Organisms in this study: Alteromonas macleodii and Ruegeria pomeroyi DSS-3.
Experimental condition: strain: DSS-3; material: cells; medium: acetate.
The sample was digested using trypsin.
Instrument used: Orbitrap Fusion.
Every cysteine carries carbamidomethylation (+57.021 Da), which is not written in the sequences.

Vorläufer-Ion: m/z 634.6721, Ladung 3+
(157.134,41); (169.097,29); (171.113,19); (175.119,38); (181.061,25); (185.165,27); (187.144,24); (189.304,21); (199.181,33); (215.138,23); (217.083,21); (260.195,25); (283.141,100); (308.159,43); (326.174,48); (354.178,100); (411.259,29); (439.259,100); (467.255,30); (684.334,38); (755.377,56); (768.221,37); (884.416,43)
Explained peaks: {"y6": 684.33, "y7 +A": 755.38, "y8 +E": 884.42, "b3 +(-17.03)-QTI": 326.17, "b4 +I": 439.26, "b3-H2O": 308.16, "internal-PAN": 283.14, "internal-PANA": 354.18}
Proposed peptide: (-17.03)-QTIILPANALEAFGDAFK
Probability: 90%
Alternative assignments: none in contention
Mods: cyclisation to pyroglutamate on the N-terminus | Chemical formula: C89H136N20O26 | Calculated mass: 1900.9935 Da | Explained intensity: 56%